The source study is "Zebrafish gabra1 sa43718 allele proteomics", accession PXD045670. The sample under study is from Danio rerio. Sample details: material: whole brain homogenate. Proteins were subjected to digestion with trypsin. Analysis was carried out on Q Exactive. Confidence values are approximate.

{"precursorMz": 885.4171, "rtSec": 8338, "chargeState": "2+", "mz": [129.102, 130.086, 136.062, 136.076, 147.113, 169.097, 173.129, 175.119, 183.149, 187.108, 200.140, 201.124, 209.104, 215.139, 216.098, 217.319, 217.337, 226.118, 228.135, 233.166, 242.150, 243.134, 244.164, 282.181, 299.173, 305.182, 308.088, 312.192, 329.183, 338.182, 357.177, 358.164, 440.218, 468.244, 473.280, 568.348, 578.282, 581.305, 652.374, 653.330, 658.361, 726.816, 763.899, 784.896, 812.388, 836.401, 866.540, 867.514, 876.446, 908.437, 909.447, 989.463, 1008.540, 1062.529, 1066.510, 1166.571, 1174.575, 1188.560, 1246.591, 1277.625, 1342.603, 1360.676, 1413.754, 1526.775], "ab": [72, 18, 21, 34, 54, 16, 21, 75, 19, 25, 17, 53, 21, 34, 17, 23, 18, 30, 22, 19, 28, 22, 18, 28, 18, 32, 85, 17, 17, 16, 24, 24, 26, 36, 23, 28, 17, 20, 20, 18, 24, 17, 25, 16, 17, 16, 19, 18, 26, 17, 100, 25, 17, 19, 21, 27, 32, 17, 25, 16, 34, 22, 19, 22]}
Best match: VSLQGNM(ox)DPC(cam)ALYGTK, confident
PTMs: oxidation on M7 and carbamidomethylation on C10
Elemental formula: C74H120N20O26S2
Error: +4.1 ppm
Intensity explained: 28%
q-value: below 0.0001
Protein match: Uroporphyrinogen decarboxylase (urod, Q9PTS2)
Neutral mass: 1768.820 Da
Matched peaks: 909.447: y_8, 129.102: y_1-H2O, 147.113: y_1, 468.244: y_4, 136.076: Imm-Y, 305.182: y_3, 282.181: b_3-H2O, 187.108: b_2, 581.305: b_6-H2O, 130.086: y_1-NH3, 299.173: internal LQG, 726.816: y_13-H2O^2+, 329.183: internal SLQ, 169.097: b_2-H2O